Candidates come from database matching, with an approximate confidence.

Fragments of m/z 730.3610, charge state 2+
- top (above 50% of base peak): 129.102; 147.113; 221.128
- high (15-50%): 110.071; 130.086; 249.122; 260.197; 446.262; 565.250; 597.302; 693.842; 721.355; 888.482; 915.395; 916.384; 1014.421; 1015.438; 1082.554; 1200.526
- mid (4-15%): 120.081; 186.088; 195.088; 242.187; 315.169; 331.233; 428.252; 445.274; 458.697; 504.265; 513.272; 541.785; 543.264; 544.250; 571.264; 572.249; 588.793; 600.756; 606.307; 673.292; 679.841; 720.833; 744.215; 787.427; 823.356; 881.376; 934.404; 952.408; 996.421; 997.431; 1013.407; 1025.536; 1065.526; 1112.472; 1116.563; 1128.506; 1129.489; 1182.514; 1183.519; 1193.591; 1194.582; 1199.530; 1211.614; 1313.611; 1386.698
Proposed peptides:
1. TFQ(deam)GHTNEVNAIK	0.99
Mods: deamidation on Q3 | Formula: C63H98N18O22 | Calculated monoisotopic mass: 1458.7103 Da | Precursor mass error: -2.0 ppm | Matched intensity: 80%
Ions assigned:
- y1, 147.113
- y2, 260.197
- y3, 331.233
- y4, 445.274
- y7, 787.427
- y8, 888.482
- y9, 1025.536
- y9++, 513.272
- y10, 1082.554
- y10++, 541.785
- y11, 1211.614
- y11++, 606.307
- y12++, 679.841
- b2, 249.122
- b5, 572.249
- b6, 673.292
- b8, 916.384
- b8++, 458.697
- b9, 1015.438
- b10, 1129.489
- b10++, 565.250
- b11, 1200.526
- b11++, 600.756
- b12, 1313.611
- y1-H2O, 129.102
- y1-NH3, 130.086
- y2-H2O, 242.187
- y4-NH3, 428.252
- y9-H2O++, 504.265
- y10-NH3, 1065.526
- y11-H2O, 1193.591
- y11-NH3, 1194.582
- y11-H2O++, 597.302
- b9-H2O, 997.431
- b10-NH3, 1112.472
- b11-H2O, 1182.514
- b11-NH3, 1183.519
- a2, 221.128
- a5, 544.250
- p-H2O++, 721.355
- NA internal, 186.088
- GH internal, 195.088
- imm. H, 110.071
- imm. F, 120.081

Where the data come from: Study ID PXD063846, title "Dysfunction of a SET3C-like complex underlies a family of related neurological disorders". Origin (species): Mus musculus. The study asks how neurodevelopmental disorder genes TBLR1, ANKRD11 and SETD5 assemble with the NCoR corepressor into a SET3C-like complex, and whether pathogenic missense mutations disrupt it. Tagged wild-type or mutant baits (TBLR1-mCherry in TBLR1-null Flp-In T-REx 293 cells, EGFP-ANKRD11, EGFP-SETD5) were immunoprecipitated in triplicate transfections and co-purifying proteins were identified by mass spectrometry. Recorded for this sample: strain: Flp-In T-REx 293; material: cells; genotype: TBLR1 knockout; treatment: bait: wild-type TBLR1-mCherry. The digestion used trypsin. Peptides were fragmented with HCD.